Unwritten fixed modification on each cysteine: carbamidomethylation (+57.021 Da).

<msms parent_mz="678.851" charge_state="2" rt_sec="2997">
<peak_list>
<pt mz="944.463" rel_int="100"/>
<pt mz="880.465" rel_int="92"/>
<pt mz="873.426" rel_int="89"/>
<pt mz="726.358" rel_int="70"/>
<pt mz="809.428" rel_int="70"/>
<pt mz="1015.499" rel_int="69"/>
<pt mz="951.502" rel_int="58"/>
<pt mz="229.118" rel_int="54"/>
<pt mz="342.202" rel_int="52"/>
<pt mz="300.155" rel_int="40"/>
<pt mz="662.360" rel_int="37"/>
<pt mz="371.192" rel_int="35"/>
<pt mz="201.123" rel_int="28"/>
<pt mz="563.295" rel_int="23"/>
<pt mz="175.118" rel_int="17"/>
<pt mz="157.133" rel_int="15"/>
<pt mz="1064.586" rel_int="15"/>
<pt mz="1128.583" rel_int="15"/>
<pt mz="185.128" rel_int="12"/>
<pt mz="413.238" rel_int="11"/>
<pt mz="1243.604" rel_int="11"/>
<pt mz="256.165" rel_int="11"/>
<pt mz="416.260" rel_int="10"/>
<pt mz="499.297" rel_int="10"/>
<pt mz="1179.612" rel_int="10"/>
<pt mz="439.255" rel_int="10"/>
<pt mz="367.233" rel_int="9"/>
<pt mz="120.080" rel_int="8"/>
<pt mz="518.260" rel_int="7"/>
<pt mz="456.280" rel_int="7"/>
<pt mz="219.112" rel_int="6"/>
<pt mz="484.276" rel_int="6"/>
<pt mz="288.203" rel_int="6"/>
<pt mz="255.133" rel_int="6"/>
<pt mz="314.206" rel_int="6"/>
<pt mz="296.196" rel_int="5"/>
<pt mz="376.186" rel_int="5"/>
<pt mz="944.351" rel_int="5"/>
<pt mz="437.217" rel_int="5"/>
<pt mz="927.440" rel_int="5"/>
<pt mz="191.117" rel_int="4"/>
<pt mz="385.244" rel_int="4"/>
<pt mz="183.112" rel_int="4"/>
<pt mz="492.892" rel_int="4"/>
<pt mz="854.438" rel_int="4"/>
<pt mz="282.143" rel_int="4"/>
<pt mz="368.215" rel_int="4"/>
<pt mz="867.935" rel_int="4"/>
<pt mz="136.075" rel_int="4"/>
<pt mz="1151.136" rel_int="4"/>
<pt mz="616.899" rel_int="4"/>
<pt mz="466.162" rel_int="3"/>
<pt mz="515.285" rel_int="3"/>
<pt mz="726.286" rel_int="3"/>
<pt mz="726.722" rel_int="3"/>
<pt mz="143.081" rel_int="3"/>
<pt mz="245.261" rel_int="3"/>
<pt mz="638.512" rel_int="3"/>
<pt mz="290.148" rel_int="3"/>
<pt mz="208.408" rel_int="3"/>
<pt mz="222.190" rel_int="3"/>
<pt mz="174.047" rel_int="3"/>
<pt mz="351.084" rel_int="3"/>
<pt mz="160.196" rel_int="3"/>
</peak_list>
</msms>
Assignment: LDLAAFYM[+15.9949]QIR, firm
Calculated mass: 1355.6908 Da
Share of listed intensity explained: 90%
Cleavages seen: 10 of 10
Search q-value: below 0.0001
Order taken from the database: none
Fragment annotation:
* 944.463 = y7
* 880.465 = y7-CH4SO
* 873.426 = y6
* 726.358 = y5
* 809.428 = y6-CH4SO
* 1015.499 = y8
* 951.502 = y8-CH4SO
* 229.118 = b2
* 342.202 = b3
* 300.155 = DLA internal
* 662.360 = y5-CH4SO
* 371.192 = DLAA internal
* 201.123 = a2
* 563.295 = y4
* 175.118 = y1
* 157.133 = LA-CO internal
* 1064.586 = y9-CH4SO
* 1128.583 = y9
* 185.128 = LA internal
* 413.238 = b4
* 1243.604 = y10
* 256.165 = LAA internal
* 416.260 = y3
* 499.297 = y4-CH4SO
* 1179.612 = y10-CH4SO
* 120.080 = F immonium
* 456.280 = a5
* 219.112 = AF internal
* 484.276 = b5
* 288.203 = y2
* 314.206 = a3
* 437.217 = y6++
* 927.440 = y7-NH3
* 191.117 = AF-CO internal
* 385.244 = a4
* 136.075 = Y immonium
* 143.081 = AA internal
* 290.148 = AAF internal

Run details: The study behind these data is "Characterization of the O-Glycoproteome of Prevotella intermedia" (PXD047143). Sample species: Prevotella intermedia ATCC 25611 = DSM 20706. The sample: strain: ATCC 25611. The protein sample was treated with trypsin for digestion. Instrument used: Orbitrap Fusion Lumos.